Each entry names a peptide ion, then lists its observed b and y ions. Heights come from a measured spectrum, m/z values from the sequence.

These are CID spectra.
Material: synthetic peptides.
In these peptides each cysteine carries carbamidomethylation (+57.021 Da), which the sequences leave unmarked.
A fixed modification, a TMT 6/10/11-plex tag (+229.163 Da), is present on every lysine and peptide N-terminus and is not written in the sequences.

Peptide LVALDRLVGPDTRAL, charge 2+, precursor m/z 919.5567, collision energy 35
343.2543/5.2 b1+
359.2401/3.4 y3+
442.3227/5.2 b2+
460.2878/67.2 y4+
513.3598/10.3 b3+
549.3250/3.4 y10++
626.4438/5.2 b4+
632.4030/1.7 b10++
663.3804/8.6 y12++
672.3675/3.4 y6+
689.9164/10.3 b11++
698.8990/10.3 y13++
729.3890/6.9 y7+
740.4402/10.3 b12++
741.4708/44.8 b5+
748.4332/8.6 y14++
818.4908/20.7 b13++
828.4574/3.4 y8+
854.0094/36.2 b14++
897.5719/20.7 b6+
941.5414/3.4 y9+
1010.6560/1.7 b7+
1097.6426/22.4 y10+
1109.7244/6.9 b8+
1166.7458/3.4 b9+
1378.8256/100.0 b11+

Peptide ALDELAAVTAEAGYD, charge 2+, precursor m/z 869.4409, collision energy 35
297.1081/1.6 y2+
414.2914/1.6 b2+
425.1667/7.8 y4+
529.3184/3.1 b3+
554.2093/10.9 y5+
625.2464/6.2 y6+
658.3609/3.1 b4+
726.2941/64.0 y7+
771.4450/7.8 b5+
825.3625/32.8 y8+
842.4821/46.9 b6+
896.3996/4.7 y9+
913.5192/21.9 b7+
967.4367/3.1 y10+
1012.5876/100.0 b8+
1113.6353/14.1 b9+
1184.6724/12.5 b10+
1313.7150/14.1 b11+
1384.7521/3.1 b12+
1441.7736/4.7 b13+

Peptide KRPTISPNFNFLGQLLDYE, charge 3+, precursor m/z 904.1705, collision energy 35
311.1237/7.1 y2+
527.8605/2.4 b5++
539.2347/9.5 y4+
571.3765/7.1 b6++
652.3188/4.8 y5+
676.9244/9.5 b8++
750.4586/16.7 b9++
807.4800/38.1 b10++
837.3989/4.8 y7+
840.5820/4.8 b3+
881.0142/52.4 b11++
937.5563/83.3 b12++
950.4829/2.4 y8+
966.0670/31.0 b13++
1030.0963/100.0 b14++
1086.6383/59.5 b15++
1143.1803/38.1 b16++
1200.6938/61.9 b17++

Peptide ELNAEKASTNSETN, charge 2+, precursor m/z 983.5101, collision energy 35
359.2128/8.0 b1+
472.2969/6.0 b2+
586.3398/13.0 b3+
607.8609/21.0 b7++
651.3769/15.0 b8++
657.3769/9.0 b4+
701.9008/12.0 b9++
752.3057/2.0 y7+
758.9222/45.0 b10++
786.4195/25.0 b5+
802.4382/27.0 b11++
804.4073/1.0 y13++
823.3428/2.0 y8+
866.9595/100.0 b12++
917.4833/67.0 b13++
1143.6774/11.0 b6+
1180.6007/10.0 y9+
1214.7145/14.0 b7+
1301.7466/5.0 b8+
1309.6433/4.0 y10+
1380.6804/4.0 y11+
1402.7942/2.0 b9+
1494.7234/4.0 y12+
1516.8372/1.0 b10+
1607.8074/3.0 y13+

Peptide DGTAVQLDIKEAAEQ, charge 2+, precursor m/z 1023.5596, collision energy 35
345.1971/50.0 b1+
402.2186/2.0 b2+
503.2663/4.0 b3+
547.2358/1.0 y5+
574.3034/11.0 b4+
673.3718/18.0 b5+
736.9116/3.0 y11++
750.4453/24.0 b10++
801.4304/20.0 b6+
814.9666/46.0 b11++
850.4852/43.0 b12++
886.0037/50.0 b13++
904.4937/17.0 y6+
914.5145/14.0 b7+
950.5250/100.0 b14++
1029.5414/22.0 b8+
1132.6047/13.0 y8+
1142.6255/9.0 b9+
1245.6888/8.0 y9+
1373.7474/14.0 y10+
1472.8158/5.0 y11+
1499.8834/2.0 b10+
1543.8529/4.0 y12+
1644.9006/2.0 y13+
1701.9220/62.0 y14+
1771.0002/2.0 b13+

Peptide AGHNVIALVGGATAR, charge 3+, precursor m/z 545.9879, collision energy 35
246.1561/1.0 y2+
248.1475/1.0 b3++
305.1689/15.0 b4++
347.2037/3.0 y3+
354.7032/44.0 b5++
411.2452/33.0 b6++
418.2408/4.0 y4+
446.7637/90.0 b7++
464.7823/1.0 y10++
475.2623/20.0 y5+
495.2877/4.0 b3+
503.3058/100.0 b8++
514.3166/2.0 y11++
532.2838/56.0 y6+
552.8400/19.0 b9++
581.3507/21.0 b10++
609.8615/4.0 b11++
631.3522/24.0 y7+
645.3800/7.0 b12++
695.9039/2.0 b13++
708.3990/3.0 b5+
744.4363/11.0 y8+
815.4734/15.0 y9+
928.5574/11.0 y10+

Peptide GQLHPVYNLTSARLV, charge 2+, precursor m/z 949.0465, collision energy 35
287.1917/3.0 b1+
387.2714/7.0 y3+
415.2502/20.0 b2+
458.3085/2.0 y4+
512.7925/1.0 b7++
528.3343/22.0 b3+
545.3406/2.0 y5+
569.8140/4.0 b8++
616.8535/1.0 y11++
626.3560/4.0 b9++
646.3882/4.0 y6+
665.3932/42.0 b4+
676.8798/3.0 b10++
685.3830/1.0 y12++
759.4723/3.0 y7+
762.4460/2.0 b5+
833.9650/18.0 b13++
861.5144/8.0 b6+
873.5153/6.0 y8+
890.5070/12.0 b14++
1024.5778/4.0 b7+
1036.5786/10.0 y9+
1135.6470/3.0 y10+
1138.6206/4.0 b8+
1232.6997/100.0 y11+
1251.7047/3.0 b9+
1352.7524/3.0 b10+
1369.7587/22.0 y12+
1482.8428/5.0 y13+